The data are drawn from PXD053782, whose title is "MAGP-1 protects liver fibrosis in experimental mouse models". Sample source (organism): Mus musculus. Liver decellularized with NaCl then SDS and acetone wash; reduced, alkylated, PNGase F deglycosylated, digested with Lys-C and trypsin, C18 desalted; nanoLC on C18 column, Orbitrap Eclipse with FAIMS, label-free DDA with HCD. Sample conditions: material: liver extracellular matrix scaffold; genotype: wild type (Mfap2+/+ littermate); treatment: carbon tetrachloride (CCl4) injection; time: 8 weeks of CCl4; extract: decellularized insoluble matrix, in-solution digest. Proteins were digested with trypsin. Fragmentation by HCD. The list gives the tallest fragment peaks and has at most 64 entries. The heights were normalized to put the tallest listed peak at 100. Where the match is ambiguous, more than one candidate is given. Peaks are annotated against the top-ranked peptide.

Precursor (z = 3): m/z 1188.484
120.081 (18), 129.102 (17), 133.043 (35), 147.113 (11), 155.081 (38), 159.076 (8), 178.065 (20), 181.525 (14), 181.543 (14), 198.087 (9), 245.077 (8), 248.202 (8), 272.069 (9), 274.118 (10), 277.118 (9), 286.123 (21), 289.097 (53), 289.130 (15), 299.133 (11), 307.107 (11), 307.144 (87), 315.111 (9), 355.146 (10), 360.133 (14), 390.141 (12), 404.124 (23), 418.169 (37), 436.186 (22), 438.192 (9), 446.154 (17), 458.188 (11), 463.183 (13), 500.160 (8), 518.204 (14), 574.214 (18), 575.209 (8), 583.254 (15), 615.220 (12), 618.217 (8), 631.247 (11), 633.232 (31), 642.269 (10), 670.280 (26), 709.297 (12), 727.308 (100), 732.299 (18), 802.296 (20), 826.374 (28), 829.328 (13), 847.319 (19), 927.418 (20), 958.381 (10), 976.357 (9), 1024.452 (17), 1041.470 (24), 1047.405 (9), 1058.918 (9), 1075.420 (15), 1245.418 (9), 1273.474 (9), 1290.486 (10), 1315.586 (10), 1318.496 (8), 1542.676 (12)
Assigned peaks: y1 +K (147.113), y2 +C[Carbamidomethyl] (307.144), y3 +E (436.186), y4 +F (583.254), y5 +S (670.280), y6 +G (727.308), y7 +V (826.374), y8 +T (927.418), y9 +N (1041.470), y14 (1542.676), b2 +TG (159.076), b4 +AC[Carbamidomethyl] (390.141), b5 +Q (518.204), b6 +D (633.232), b7 +V (732.299), b8 +D (847.319), b9 +E (976.357), y1-H2O (129.102), y3-H2O (418.169), y6-H2O (709.297), y6-H2O^2 (355.146), y9-NH3 (1024.452), b6-H2O (615.220), b8-H2O (829.328), internal PG (155.081), internal DE (245.077), internal FE (277.118), internal PGM (286.123), internal C[Carbamidomethyl]Q (289.097), internal AC[Carbamidomethyl]Q (360.133), internal C[Carbamidomethyl]QD (404.124), internal PGMC[Carbamidomethyl] (446.154), internal QDVD (458.188), internal PGMC[Carbamidomethyl]Q (574.214), F immonium (120.081), C(cam) immonium (133.043)
Sequences that fit:
  TGAC[Carbamidomethyl]QDVDEC[Carbamidomethyl]QAIPGMC[Carbamidomethyl]QGGNC[Carbamidomethyl]INTVGSFEC[Carbamidomethyl]K (confidence 99%)
Modifications: carbamidomethylation on C4, carbamidomethylation on C10, carbamidomethylation on C17, carbamidomethylation on C22 and carbamidomethylation on C31; Elemental formula: C140H223N43O54S6; Bond coverage: 17 of 31; Protein: Fibrillin-1 (Fbn1, Q61554); Residues: 241-272; Organism: Mus musculus